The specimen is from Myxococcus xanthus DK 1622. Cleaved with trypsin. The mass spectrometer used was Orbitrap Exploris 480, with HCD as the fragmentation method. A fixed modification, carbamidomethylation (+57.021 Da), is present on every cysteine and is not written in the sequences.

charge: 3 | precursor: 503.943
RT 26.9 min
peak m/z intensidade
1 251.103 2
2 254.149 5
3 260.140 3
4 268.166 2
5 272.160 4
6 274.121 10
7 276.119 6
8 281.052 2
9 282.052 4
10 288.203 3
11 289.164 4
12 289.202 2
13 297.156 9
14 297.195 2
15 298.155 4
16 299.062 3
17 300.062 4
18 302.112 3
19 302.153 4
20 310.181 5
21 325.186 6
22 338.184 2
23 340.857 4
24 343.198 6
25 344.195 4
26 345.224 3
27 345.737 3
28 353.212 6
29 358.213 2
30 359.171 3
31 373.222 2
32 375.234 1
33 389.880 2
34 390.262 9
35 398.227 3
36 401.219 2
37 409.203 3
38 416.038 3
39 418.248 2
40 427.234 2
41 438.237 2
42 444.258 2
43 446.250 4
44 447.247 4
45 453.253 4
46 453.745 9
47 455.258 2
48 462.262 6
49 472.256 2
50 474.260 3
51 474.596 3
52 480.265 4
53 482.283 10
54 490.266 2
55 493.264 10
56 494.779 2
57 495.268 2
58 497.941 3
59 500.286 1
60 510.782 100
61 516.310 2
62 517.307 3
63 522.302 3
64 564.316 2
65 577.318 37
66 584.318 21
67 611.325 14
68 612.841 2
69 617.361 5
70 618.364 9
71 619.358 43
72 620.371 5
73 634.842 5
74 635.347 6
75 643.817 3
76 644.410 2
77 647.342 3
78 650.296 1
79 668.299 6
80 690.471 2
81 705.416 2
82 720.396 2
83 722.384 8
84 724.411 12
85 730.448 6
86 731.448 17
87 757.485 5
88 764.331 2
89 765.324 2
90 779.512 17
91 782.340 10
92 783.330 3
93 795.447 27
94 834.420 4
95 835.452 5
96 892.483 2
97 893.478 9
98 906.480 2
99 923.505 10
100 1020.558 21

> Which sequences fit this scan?
* AGLTFPQAIEHVAR: near certain

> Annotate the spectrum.
510.782 [y9++] | 795.447 [y7+] | 584.318 [y10++] | 1020.558 [y9+] | 611.325 [y5+] | 724.411 [y6+] | 923.505 [y8+] | 482.283 [y4+] | 453.745 [y8-NH3++] | 297.156 [int(PQA)] | 325.186 [b4-H2O+] | 635.347 [y11++ M+1] | 343.198 [b4+] | 254.149 [int(GLT-H2O)] | 634.842 [y11++] | 272.160 [int(GLT)] | 480.265 [y13+++] | 453.253 [y8-H2O++] | 345.224 [y3+] | 398.227 [y7++] | 497.941 [precursor-H2O+++] | 906.480 [y8-NH3+] | 490.266 [b5+] | 472.256 [b5-H2O+]